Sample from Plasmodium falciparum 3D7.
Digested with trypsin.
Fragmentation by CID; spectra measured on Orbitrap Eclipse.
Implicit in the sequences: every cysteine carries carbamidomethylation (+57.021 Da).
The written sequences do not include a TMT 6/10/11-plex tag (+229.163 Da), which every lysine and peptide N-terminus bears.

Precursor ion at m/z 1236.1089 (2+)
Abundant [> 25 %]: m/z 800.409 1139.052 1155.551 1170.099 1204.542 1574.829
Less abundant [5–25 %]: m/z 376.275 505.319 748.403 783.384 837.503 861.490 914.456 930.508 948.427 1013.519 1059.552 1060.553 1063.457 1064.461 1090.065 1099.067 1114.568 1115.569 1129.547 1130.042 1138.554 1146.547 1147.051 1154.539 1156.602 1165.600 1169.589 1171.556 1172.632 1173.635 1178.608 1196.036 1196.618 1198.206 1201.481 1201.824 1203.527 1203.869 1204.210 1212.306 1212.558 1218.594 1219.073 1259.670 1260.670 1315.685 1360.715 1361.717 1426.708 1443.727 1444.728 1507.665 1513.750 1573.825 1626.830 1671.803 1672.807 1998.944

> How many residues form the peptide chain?
The peptide is 17 residues long.

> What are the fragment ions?
376.28 y1 +K; 505.32 y2 +E; 748.40 y4 +NE; 861.49 y5 +I; 1671.80 y12; 800.41 b5; 914.46 b6 +N; 1013.52 b7 +V; 1114.57 b8 +T; 1443.73 b11 +SLE; 930.51 y6-98; 1059.55 y7-98; 1172.63 y8-98; 1259.67 y9-98; 1360.72 y10-98; 1573.83 y12-98; 783.38 b5-17; 1426.71 b11-17; 1060.55 y7-98 iso1; 1115.57 b8 iso1; 1173.64 y8-98 iso1; 1260.67 y9-98 iso1; 1361.72 y10-98 iso1; 1444.73 b11 iso1

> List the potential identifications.
INNNDNVTSLES[+79.9663]INEEK
Assignment confidence: very strong

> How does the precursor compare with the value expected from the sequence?
The calculated value is m/z 1236.1070, and the resulting error is +1.5 ppm.

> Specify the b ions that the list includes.
b5, b6, b7, b8 and b11.

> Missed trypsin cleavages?
No.

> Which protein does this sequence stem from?
ERCC1 nucleotide excision repair protein, putative (PF3D7_0203300, O96136), residues 12 to 28.